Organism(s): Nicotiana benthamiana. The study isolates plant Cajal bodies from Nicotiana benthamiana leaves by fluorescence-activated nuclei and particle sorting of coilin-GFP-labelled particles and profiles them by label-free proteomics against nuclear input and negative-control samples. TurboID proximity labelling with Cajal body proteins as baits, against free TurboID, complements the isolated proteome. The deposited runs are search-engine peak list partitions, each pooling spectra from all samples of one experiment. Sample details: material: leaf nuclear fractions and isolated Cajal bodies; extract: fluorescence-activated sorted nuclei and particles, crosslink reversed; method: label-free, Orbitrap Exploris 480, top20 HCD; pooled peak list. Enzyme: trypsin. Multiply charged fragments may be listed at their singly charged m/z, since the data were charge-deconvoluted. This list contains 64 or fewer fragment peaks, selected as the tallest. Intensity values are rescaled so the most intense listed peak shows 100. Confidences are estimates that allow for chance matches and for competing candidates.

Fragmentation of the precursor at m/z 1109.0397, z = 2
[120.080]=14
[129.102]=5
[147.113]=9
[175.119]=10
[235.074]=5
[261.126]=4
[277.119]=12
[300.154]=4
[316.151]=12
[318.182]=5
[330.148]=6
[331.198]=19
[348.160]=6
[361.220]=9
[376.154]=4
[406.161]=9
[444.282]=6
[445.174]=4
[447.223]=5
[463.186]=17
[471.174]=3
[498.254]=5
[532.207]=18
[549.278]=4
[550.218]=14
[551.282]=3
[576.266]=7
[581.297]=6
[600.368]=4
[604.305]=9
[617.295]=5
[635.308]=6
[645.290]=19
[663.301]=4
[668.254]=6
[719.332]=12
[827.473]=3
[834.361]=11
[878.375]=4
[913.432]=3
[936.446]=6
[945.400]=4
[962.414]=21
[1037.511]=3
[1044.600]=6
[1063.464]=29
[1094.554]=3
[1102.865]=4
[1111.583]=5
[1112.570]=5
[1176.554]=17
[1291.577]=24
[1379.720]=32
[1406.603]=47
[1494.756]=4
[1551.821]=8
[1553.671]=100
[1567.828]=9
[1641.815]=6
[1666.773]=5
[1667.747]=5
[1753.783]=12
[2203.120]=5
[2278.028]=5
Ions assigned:
Imm-F: 120.080
y1-H2O: 129.102
y1: 147.113
b3: 318.182
y3: 331.198
y4: 444.282
b4: 447.223
b5: 576.266
y6: 600.368
y13: 1379.720
y14: 1494.756
y15: 1641.815
Candidate sequences:
1) AVFEEFDPTYAEAFGVIPSK - 90%
Mods: none | Theoretical neutral mass: 2216.0678 Da | Error: -1.3 ppm | Intensity explained: 17% | Cleavages seen: 9 of 19 | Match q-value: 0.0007 | Order taken from the database: A1-F3, P8-F14, G15-V16, P18-S19